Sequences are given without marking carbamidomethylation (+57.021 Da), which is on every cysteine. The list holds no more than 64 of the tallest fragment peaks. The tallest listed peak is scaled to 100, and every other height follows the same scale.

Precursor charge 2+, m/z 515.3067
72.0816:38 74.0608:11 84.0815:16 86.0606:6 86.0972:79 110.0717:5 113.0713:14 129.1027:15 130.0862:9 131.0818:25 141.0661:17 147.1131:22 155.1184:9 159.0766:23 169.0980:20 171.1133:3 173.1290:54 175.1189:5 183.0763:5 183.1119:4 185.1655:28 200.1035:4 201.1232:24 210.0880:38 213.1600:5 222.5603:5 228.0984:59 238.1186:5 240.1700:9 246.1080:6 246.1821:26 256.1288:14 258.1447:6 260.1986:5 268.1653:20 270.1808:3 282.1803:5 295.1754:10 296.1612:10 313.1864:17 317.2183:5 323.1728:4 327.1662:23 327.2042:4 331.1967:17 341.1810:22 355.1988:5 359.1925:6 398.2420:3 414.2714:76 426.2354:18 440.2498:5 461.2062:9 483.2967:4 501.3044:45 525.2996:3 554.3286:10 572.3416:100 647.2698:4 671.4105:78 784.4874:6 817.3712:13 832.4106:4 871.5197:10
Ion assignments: 147.1131 [y1 +K] | 246.1821 [y2 +V] | 317.2183 [y3 +A] | 414.2714 [y4 +P] | 501.3044 [y5 +S] | 572.3416 [y6 +A] | 671.4105 [y7 +V] | 784.4874 [y8 +L] | 871.5197 [y9 +S] | 159.0766 [b2 +GT] | 246.1080 [b3 +S] | 359.1925 [b4 +L] | 129.1027 [y1-H2O] | 130.0862 [y1-NH3] | 483.2967 [y5-H2O] | 554.3286 [y6-H2O] | 327.2042 [y7-H2O^2] | 141.0661 [b2-H2O] | 228.0984 [b3-H2O] | 341.1810 [b4-H2O] | 440.2498 [b5-H2O] | 131.0818 [a2] | 331.1967 [a4] | 169.0980 [internal PA] | 171.1133 [internal VA] | 173.1290 [internal SL-CO] | 183.1119 [internal SL-H2O] | 185.1655 [internal LV-CO] | 201.1232 [internal SL] | 213.1600 [internal LV] | 238.1186 [internal ASP-H2O] | 256.1288 [internal ASP] | 258.1447 [internal VAS] | 268.1653 [internal PAV] | 327.1662 [internal ASPA] | 355.1988 [internal VASP] | 72.0816 [Imm-V] | 74.0608 [Imm-T] | 84.0815 [Imm-K-NH3] | 86.0972 [Imm-L/I]
Peptide call: GTSLVASPAVK
Assignment confidence: highly likely
Other possibilities: none found
Calculated mass: 1028.5866 Da
Precursor error: +11.9 ppm
Species: Sordaria macrospora
Precursor neutral mass: 1028.599 Da
Residues whose order the peaks leave open: G1-T2

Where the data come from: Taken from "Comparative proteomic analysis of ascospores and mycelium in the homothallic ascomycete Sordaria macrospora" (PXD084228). Sample source (organism): Sordaria macrospora. The sample: genotype: wild type; medium: SWG medium. Enzyme: trypsin. Note that the data were acquired on Q Exactive HF with HCD fragmentation.